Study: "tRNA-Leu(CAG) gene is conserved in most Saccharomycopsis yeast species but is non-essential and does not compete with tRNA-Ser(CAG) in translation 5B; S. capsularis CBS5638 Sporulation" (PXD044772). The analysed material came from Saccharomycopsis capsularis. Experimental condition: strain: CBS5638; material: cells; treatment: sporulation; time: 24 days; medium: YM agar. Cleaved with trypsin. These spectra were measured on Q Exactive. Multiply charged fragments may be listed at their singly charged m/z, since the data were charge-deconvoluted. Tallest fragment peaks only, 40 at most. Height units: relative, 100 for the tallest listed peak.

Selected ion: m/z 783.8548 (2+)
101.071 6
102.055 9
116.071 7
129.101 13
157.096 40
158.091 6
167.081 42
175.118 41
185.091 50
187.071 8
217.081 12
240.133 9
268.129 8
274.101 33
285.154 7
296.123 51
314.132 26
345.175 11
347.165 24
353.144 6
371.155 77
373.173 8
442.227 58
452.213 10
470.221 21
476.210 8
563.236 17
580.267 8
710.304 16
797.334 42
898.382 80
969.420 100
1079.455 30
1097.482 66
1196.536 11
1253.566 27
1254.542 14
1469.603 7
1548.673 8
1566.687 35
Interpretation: PSEGVQATSFSEGDR
Chance of being right: 0.99
Elemental formula: C64H99N19O27; Theoretical neutral mass: 1565.6958 Da; Precursor error: -0.5 ppm; Cleavages seen: 12 of 14; Order taken from the database: P1-S2, G13-D14
Ions assigned: 101.07 Q immonium, 102.06 E immonium, 157.10 a2, 158.09 y1-17, 167.08 b2-18, 175.12 y1, 185.09 b2, 187.07 int(EG), 217.08 int(SE), 274.10 int(SEG), 285.15 int(GVQ), 296.12 b3-18, 314.13 b3, 347.17 y3, 353.14 b4-18, 371.16 b4, 442.23 a5, 452.21 b5-18, 470.22 b5, 476.21 y4, 563.24 y5, 580.27 b6-18, 710.30 y6, 797.33 y7, 898.38 y8, 969.42 y9, 1079.46 y10-18, 1097.48 y10, 1196.54 y11, 1253.57 y12, 1566.69 precursor